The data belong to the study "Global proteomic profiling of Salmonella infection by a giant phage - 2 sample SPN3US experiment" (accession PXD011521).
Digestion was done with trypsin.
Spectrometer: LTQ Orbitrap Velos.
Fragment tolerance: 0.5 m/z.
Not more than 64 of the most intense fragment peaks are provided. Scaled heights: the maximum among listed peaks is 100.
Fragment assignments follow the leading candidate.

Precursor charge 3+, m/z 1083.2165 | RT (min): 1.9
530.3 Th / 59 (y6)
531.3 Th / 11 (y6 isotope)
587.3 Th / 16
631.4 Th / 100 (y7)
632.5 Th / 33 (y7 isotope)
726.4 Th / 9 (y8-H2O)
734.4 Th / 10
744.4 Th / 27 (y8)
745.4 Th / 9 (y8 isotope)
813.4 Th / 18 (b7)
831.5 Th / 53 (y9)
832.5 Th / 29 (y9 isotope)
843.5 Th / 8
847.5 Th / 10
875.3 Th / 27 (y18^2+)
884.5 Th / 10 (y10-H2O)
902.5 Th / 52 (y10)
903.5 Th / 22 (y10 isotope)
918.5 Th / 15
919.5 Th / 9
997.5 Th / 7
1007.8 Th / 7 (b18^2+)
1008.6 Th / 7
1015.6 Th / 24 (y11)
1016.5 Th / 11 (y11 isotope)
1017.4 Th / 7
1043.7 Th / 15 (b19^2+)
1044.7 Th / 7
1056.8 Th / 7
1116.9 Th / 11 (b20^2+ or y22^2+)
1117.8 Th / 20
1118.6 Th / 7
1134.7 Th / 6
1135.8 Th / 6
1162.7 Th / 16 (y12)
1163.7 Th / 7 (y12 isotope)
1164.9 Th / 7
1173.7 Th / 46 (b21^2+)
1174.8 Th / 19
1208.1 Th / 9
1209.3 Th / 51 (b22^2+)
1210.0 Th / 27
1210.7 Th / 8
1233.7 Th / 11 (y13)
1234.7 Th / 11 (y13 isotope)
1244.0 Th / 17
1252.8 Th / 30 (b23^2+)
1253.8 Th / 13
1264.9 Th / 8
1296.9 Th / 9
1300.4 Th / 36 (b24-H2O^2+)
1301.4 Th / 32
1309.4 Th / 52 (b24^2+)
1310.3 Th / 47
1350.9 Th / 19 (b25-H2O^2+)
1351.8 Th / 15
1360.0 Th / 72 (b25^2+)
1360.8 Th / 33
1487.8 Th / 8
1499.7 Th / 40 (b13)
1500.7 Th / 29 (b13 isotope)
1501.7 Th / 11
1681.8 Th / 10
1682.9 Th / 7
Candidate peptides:
#1 FFAQYGVTTTHFVPSM[+15.9949]LAAFIASLTPASAGK, 0.90
Mods: oxidation on M16
Monoisotopic mass: 3246.6424 Da
Error: -4.5 ppm
Intensity explained: 69%
Cleavages seen: 10 of 30
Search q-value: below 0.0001